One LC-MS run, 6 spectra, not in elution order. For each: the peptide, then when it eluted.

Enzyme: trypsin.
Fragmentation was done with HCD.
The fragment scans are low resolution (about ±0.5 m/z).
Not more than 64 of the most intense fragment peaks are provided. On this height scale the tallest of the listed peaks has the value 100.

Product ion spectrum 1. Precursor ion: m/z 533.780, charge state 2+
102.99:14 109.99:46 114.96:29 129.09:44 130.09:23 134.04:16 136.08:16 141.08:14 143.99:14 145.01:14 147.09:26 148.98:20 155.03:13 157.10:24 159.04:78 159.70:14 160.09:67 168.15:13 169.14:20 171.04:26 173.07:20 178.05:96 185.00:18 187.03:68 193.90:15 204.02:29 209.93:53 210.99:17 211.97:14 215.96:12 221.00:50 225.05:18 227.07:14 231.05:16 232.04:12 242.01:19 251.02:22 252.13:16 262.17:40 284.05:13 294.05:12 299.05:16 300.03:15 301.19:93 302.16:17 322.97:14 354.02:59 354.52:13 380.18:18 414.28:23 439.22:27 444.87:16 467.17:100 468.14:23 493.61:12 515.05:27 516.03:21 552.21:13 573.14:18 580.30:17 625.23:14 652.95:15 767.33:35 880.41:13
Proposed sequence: DALSEHLPGK (confident)
Ion assignments: 109.99 -> Imm-H | 129.09 -> y1-H2O | 147.09 -> y1 | 159.04 -> a2 | 187.03 -> b2 | 204.02 -> y2 | 301.19 -> y3 | 414.28 -> y4 | 767.33 -> y7 | 880.41 -> y8
tR = 34.4 min

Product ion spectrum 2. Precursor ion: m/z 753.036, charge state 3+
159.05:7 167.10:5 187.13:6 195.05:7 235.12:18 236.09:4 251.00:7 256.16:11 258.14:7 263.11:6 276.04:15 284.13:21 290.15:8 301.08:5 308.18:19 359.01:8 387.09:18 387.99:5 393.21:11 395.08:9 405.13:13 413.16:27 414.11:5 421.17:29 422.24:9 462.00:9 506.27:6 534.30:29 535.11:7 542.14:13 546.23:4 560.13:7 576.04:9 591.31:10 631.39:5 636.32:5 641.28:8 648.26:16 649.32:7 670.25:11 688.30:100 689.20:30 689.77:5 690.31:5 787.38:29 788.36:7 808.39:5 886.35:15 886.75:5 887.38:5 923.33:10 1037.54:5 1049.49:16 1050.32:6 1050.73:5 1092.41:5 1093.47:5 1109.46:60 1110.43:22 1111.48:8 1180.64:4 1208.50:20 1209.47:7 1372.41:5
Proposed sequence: HGLILNC[Carbamidomethyl]DADVYVVPWEEK (confident)
Ion assignments: 159.05 -> Imm-W | 167.10 -> a2 | 195.05 -> b2 | 258.14 -> y2-H2O | 276.04 -> y2 | 290.15 -> b3-H2O | 308.18 -> b3 | 387.09 -> y3-H2O | 387.99 -> y3-H2O isotope | 393.21 -> a4 | 405.13 -> y3 | 421.17 -> b4 | 422.24 -> b4 isotope | 506.27 -> a5 | 534.30 -> b5 | 535.11 -> b5 isotope | 546.23 -> b10-H2O 2+ | 591.31 -> y4 | 631.39 -> b6-NH3 | 648.26 -> b6 | 649.32 -> b6 isotope | 670.25 -> y5-H2O | 688.30 -> y5 | 689.20 -> y5 isotope | 787.38 -> y6 | 788.36 -> y6 isotope | 808.39 -> b7 | 886.35 -> y7 | 923.33 -> b8 | 1049.49 -> y8 | 1050.32 -> y8 isotope | 1092.41 -> b10-NH3 | 1109.46 -> b10 | 1110.43 -> b10 isotope | 1208.50 -> b11 | 1209.47 -> b11 isotope
tR = 71.5 min

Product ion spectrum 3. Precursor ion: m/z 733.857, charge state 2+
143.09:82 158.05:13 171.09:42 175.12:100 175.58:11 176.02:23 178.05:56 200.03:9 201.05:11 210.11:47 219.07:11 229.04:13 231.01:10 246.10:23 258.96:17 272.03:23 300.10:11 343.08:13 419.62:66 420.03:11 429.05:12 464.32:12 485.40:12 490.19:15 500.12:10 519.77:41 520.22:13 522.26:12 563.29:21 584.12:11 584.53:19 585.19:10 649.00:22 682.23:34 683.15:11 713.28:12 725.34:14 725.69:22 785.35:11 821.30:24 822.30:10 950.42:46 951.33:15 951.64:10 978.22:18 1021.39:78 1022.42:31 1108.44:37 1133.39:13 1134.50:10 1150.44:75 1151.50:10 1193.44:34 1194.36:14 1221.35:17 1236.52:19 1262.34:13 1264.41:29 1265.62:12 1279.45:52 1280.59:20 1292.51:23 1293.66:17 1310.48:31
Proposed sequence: AVEEAERC[Carbamidomethyl]YLAR (confident)
Ion assignments: 143.09 -> a2 | 158.05 -> y1-NH3 | 171.09 -> b2 | 175.12 -> y1 | 246.10 -> y2 | 272.03 -> a3 | 300.10 -> b3 | 419.62 -> y6 2+ | 429.05 -> b4 | 500.12 -> b5 | 519.77 -> y8 2+ | 522.26 -> y4 | 584.53 -> y9 2+ | 649.00 -> y10 2+ | 682.23 -> y5 | 683.15 -> y5 isotope | 785.35 -> b7 | 950.42 -> y7-NH3 | 951.33 -> y7-NH3 isotope | 1108.44 -> b9 | 1292.51 -> b11 | 1293.66 -> b11 isotope
tR = 31.5 min

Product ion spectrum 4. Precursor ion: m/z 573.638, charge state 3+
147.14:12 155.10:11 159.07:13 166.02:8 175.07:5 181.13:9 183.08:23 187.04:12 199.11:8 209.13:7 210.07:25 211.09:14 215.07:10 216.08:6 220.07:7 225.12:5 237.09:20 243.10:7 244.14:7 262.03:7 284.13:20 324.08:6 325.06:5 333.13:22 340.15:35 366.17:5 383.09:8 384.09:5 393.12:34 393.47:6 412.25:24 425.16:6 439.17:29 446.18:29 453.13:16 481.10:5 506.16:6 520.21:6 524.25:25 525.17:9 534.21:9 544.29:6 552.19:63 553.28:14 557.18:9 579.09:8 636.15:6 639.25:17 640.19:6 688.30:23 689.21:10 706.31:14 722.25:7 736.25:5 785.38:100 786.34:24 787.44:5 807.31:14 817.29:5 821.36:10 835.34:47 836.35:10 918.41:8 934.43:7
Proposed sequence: VHSDLPGEVPLELGEK (confident)
Ion assignments: 147.14 -> y1 | 209.13 -> a2 | 237.09 -> b2 | 324.08 -> b3 | 333.13 -> y3 | 393.12 -> y7 2+ | 439.17 -> b4 | 446.18 -> y4 | 524.25 -> a5 | 534.21 -> b5-H2O | 552.19 -> b5 | 553.28 -> b5 isotope | 557.18 -> y5-H2O | 688.30 -> y6 | 689.21 -> y6 isotope | 706.31 -> b7 | 722.25 -> b14 2+ | 785.38 -> y7 | 786.34 -> y7 isotope | 817.29 -> b8-H2O | 835.34 -> b8 | 836.35 -> b8 isotope | 934.43 -> b9
tR = 56.5 min

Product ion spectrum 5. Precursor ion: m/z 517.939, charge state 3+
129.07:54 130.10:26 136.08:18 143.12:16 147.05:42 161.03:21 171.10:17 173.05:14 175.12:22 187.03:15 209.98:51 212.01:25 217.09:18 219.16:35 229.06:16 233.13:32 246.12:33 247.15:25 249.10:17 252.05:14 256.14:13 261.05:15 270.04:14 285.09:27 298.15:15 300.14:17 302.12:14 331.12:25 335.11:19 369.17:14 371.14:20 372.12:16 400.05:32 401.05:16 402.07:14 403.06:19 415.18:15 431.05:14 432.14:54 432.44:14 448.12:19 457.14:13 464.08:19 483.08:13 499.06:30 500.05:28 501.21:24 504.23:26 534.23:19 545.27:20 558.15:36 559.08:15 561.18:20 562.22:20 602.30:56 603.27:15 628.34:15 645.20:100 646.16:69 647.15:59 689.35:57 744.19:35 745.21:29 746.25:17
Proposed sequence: VFTSEADLSGITGVR (confident)
Ion assignments: 175.12 -> y1 | 219.16 -> a2 | 229.06 -> b2-H2O | 256.14 -> y2-H2O | 331.12 -> y3 | 415.18 -> y4-NH3 | 432.14 -> y4 or b8 2+ | 504.23 -> b10 2+ | 545.27 -> y5 | 602.30 -> y6 | 603.27 -> y6 isotope | 689.35 -> y7 or b14 2+
tR = 58.2 min

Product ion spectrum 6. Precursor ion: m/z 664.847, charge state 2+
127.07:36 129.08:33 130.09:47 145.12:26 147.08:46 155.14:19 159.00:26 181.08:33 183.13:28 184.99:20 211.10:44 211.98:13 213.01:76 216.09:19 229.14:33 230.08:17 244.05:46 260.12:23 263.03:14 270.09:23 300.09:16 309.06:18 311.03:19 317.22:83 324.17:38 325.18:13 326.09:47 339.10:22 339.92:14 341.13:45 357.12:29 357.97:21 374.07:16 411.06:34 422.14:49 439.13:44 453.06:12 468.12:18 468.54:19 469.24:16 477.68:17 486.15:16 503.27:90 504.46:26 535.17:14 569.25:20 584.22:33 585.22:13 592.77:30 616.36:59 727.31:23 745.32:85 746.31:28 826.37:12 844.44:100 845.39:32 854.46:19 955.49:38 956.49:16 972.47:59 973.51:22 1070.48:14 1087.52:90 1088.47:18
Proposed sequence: SGPDQVELWGLK (confident)
Ion assignments: 127.07 -> b2-H2O | 129.08 -> y1-H2O | 145.12 -> b2 | 147.08 -> y1 | 159.00 -> Imm-W | 260.12 -> y2 | 317.22 -> y3 | 339.10 -> b4-H2O | 357.12 -> b4 | 468.12 -> b5-NH3 | 503.27 -> y4 | 504.46 -> y4 isotope | 584.22 -> b6 | 585.22 -> b6 isotope | 592.77 -> y10 2+ | 616.36 -> y5 | 745.32 -> y6 | 746.31 -> y6 isotope | 826.37 -> b8 | 844.44 -> y7 | 845.39 -> y7 isotope | 972.47 -> y8 | 973.51 -> y8 isotope | 1070.48 -> y9-NH3 | 1087.52 -> y9 | 1088.47 -> y9 isotope
tR = 60.5 min